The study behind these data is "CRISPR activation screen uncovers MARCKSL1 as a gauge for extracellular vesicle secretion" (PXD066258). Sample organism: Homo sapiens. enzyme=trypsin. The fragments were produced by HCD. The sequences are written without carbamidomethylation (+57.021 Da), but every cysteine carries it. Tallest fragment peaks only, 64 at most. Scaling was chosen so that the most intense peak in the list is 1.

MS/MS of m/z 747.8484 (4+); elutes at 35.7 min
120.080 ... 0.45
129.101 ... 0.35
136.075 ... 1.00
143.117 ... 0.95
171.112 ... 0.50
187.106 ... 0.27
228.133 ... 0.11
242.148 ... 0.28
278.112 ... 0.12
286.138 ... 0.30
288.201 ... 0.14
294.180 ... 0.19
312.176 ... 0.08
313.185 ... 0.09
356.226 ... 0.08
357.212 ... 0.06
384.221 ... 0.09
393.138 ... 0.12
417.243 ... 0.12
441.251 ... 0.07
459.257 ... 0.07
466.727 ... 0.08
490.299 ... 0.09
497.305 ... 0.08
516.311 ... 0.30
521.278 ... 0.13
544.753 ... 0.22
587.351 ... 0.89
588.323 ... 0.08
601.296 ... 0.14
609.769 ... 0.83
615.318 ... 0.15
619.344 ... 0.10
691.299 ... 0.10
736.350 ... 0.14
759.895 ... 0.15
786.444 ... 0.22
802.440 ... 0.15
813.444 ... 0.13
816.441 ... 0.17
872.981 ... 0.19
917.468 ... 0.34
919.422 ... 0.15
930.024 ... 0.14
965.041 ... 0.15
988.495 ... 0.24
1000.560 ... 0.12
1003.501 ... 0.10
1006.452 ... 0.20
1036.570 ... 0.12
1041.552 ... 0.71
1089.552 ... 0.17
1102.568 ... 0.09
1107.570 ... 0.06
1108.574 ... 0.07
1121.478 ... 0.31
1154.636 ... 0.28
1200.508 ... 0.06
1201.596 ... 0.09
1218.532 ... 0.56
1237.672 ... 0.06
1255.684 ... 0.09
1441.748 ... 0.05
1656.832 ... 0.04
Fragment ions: 312.176 is y2; 588.323 is y4; 919.422 is y7; 1006.452 is y8; 1121.478 is y9; 1218.532 is y10; 609.769 is y10^2; 691.299 is y11^2; 171.112 is b2; 286.138 is b3; 1003.501 is b9; 1102.568 is b10; 143.117 is a2; 228.133 is IN internal; 278.112 is NY internal; 393.138 is NYD internal; 120.080 is F immonium; 136.075 is Y immonium
Match: GLDVEDVKFVINYDYPN[Deamidated]SSEDYIHR
Probability: 0.90
Other contenders: none
PTMs: deamidation on N17; Chemical formula: C134H194N32O46; Bond coverage: 11 of 24; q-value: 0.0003; Protein: Probable ATP-dependent RNA helicase DDX5 (DDX5, P17844); Measured neutral mass: 2987.364 Da; Residues whose order the peaks leave open: G1-L2, V4-F9, I11-D14, S19-D21, Y22-I23, H24-R25